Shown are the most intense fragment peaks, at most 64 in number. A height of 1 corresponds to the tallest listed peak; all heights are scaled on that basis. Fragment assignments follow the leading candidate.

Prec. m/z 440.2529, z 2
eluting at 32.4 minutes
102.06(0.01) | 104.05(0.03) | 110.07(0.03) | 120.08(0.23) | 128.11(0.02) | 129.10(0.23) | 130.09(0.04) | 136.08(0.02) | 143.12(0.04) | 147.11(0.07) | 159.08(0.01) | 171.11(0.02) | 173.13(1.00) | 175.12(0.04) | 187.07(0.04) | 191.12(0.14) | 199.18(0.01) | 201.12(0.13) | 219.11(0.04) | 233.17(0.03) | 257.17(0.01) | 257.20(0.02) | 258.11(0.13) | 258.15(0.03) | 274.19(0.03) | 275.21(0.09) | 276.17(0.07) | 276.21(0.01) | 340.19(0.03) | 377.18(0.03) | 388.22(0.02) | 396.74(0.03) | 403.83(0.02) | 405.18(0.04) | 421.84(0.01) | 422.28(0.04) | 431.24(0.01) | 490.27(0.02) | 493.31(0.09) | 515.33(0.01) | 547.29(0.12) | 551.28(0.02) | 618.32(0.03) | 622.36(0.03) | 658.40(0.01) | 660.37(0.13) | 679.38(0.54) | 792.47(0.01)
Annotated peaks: 147.11 y1 +K, 275.21 y2 +K, 422.28 y3 +F, 493.31 y4 +A, 622.36 y5 +E, 679.38 y6 +G, 340.19 y6^2+, 792.47 y7 +L, 396.74 y7^2+, 201.12 b2 +SL, 258.15 b3 +G, 129.10 y1-H2O, 130.09 y1-NH3, 257.20 y2-H2O, 388.22 y7-NH3^2+, 173.13 a2, 431.24 prec-H2O^2+, 143.12 internal-LG-CO, 159.08 internal-GE-CO, 171.11 internal-LG, 187.07 internal-GE, 191.12 internal-AF-CO, 219.11 internal-AF, 258.11 internal-GEA, 276.17 internal-FK, 405.18 internal-GEAF, 102.06 imm. E, 120.08 imm. F
Best hit: SLGEAFKK
How sure: near certain, 99%
Calculated monoisotopic mass: 878.4862 Da | Precursor error: +5.8 ppm | Intensity explained: 83% | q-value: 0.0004 | From protein: Cytochrome b-c1 complex subunit 1, mitochondrial (COR1, P07256) | Species: Saccharomyces cerevisiae | Measured neutral mass: 878.491 Da | Peptide ends: one end was not made by the enzyme

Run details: The sample was sourced from Saccharomyces cerevisiae. Experimental condition: material: mitochondria; genotype: wild type; method: Orbitrap Exploris 480, DDA positive mode. For digestion, trypsin was used. Fragmentation was carried out by HCD.